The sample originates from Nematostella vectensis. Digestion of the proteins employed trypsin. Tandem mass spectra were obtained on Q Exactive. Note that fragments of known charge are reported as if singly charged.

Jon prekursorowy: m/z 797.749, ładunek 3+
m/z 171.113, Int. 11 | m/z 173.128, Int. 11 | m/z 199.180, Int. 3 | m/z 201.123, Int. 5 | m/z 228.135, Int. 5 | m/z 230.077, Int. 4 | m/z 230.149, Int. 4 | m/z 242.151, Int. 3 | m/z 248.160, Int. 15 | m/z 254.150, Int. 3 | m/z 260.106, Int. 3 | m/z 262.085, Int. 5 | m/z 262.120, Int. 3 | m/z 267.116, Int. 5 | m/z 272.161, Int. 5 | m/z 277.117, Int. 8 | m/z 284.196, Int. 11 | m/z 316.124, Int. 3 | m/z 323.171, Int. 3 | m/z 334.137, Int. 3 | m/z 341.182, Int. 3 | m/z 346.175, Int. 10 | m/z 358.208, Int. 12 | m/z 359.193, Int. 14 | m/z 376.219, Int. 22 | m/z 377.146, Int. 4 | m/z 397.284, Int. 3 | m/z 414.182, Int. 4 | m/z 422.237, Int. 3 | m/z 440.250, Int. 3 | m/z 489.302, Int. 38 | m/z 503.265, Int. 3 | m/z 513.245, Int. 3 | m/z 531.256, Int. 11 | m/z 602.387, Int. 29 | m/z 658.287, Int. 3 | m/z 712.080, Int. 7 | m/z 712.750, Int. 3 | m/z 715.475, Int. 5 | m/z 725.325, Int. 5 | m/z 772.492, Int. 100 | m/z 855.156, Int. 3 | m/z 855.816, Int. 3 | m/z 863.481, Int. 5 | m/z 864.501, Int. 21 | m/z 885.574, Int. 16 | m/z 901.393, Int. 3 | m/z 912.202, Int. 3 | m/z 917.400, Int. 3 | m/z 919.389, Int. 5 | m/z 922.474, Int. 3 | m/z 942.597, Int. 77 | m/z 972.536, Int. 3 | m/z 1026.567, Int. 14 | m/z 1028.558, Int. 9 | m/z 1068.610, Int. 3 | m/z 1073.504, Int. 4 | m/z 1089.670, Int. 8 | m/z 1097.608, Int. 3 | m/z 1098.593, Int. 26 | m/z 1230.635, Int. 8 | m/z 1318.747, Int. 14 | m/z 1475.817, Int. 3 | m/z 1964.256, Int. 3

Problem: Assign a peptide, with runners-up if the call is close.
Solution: GLTC[Carbamidomethyl]VSNNAGVDNFGLGLLLQTK (very high)

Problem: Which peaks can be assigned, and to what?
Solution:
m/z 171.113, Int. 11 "b2" | m/z 173.128, Int. 11 "?" | m/z 199.180, Int. 3 "?" | m/z 201.123, Int. 5 "?" | m/z 228.135, Int. 5 "internal AGV" | m/z 230.077, Int. 4 "internal DN" | m/z 230.149, Int. 4 "y2-H2O" | m/z 242.151, Int. 3 "internal LQ" | m/z 248.160, Int. 15 "y2" | m/z 254.150, Int. 3 "b3-H2O" | m/z 260.106, Int. 3 "internal C[Carbamidomethyl]V" | m/z 262.085, Int. 5 "internal TC[Carbamidomethyl]" | m/z 262.120, Int. 3 "internal NF" | m/z 267.116, Int. 5 "?" | m/z 272.161, Int. 5 "b3" | m/z 277.117, Int. 8 "?" | m/z 284.196, Int. 11 "internal LGL" | m/z 316.124, Int. 3 "internal SNN" | m/z 323.171, Int. 3 "?" | m/z 334.137, Int. 3 "?" | m/z 341.182, Int. 3 "?" | m/z 346.175, Int. 10 "?" | m/z 358.208, Int. 12 "y3-H2O" | m/z 359.193, Int. 14 "y3-NH3" | m/z 376.219, Int. 22 "y3" | m/z 377.146, Int. 4 "internal DNF" | m/z 397.284, Int. 3 "internal LGLL" | m/z 414.182, Int. 4 "b4-H2O" | m/z 422.237, Int. 3 "?" | m/z 440.250, Int. 3 "?" | m/z 489.302, Int. 38 "y4" | m/z 503.265, Int. 3 "a5" | m/z 513.245, Int. 3 "b5-H2O" | m/z 531.256, Int. 11 "b5" | m/z 602.387, Int. 29 "y5" | m/z 658.287, Int. 3 "?" | m/z 712.080, Int. 7 "?" | m/z 712.750, Int. 3 "?" | m/z 715.475, Int. 5 "y6" | m/z 725.325, Int. 5 "?" | m/z 772.492, Int. 100 "y7" | m/z 855.156, Int. 3 "?" | m/z 855.816, Int. 3 "?" | m/z 863.481, Int. 5 "?" | m/z 864.501, Int. 21 "?" | m/z 885.574, Int. 16 "y8" | m/z 901.393, Int. 3 "?" | m/z 912.202, Int. 3 "?" | m/z 917.400, Int. 3 "?" | m/z 919.389, Int. 5 "?" | m/z 922.474, Int. 3 "y18-NH3²⁺" | m/z 942.597, Int. 77 "y9" | m/z 972.536, Int. 3 "?" | m/z 1026.567, Int. 14 "?" | m/z 1028.558, Int. 9 "?" | m/z 1068.610, Int. 3 "?" | m/z 1073.504, Int. 4 "b11" | m/z 1089.670, Int. 8 "y10" | m/z 1097.608, Int. 3 "?" | m/z 1098.593, Int. 26 "?" | m/z 1230.635, Int. 8 "?" | m/z 1318.747, Int. 14 "y12" | m/z 1475.817, Int. 3 "?" | m/z 1964.256, Int. 3 "?"

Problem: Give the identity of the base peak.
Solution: The m/z 772.492 peak is y7, meaning the last 7 residues (GLLLQTK), charge 1+.

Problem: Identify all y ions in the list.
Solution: y2, y3, y4, y5, y6, y7, y8, y9, y10 and y12.

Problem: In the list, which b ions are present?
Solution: b2, b3, b5 and b11.